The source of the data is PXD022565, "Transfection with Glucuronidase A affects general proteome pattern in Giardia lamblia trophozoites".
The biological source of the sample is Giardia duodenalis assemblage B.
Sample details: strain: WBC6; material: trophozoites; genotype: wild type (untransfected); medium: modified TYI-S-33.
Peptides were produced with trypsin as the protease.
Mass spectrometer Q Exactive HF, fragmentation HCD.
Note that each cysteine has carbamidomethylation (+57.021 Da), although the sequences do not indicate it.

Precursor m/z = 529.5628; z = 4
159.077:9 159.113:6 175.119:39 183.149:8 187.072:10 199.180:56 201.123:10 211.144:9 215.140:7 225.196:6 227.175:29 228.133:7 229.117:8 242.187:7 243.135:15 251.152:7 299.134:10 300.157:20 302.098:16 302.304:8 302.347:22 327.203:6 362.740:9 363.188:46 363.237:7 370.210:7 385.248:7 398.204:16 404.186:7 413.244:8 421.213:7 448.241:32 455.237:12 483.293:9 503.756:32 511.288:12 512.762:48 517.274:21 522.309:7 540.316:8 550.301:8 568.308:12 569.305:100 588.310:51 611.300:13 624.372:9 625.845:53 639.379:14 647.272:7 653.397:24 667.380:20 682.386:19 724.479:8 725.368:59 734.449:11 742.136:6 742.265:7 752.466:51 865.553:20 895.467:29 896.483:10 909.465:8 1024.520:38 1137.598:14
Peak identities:
y1	175.119
y3	404.186
y4	517.274
y5	588.310
y6	725.368
y6++	363.188
y8	895.467
y8++	448.241
y9	1024.520
y9++	512.762
y10	1137.598
y10++	569.305
y11++	625.845
y12++	682.386
b2	242.187
b7	653.397
b7++	327.203
b8	752.466
b9	865.553
y9-H2O++	503.756
b8-H2O	734.449
int(EG-CO)	159.077
int(LP-CO)	183.149
int(EG)	187.072
int(LI-CO)	199.180
int(LP)	211.144
int(IE-CO)	215.140
int(LI)	227.175
int(LN)	228.133
int(IE)	243.135
int(IH)	251.152
int(PSGG)	299.134
int(IEG)	300.157
int(PSGGV)	398.204
int(PSGGVL)	511.288
Peptide call: LKLPSGGVLIIEGIHALNDR (99%)
Modifications: none; Chemical formula: C95H163N27O27; Precursor mass error: +0.4 ppm; Matched intensity: 77%; Cleavages seen: 12 of 19; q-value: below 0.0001; Measured neutral mass: 2114.222 Da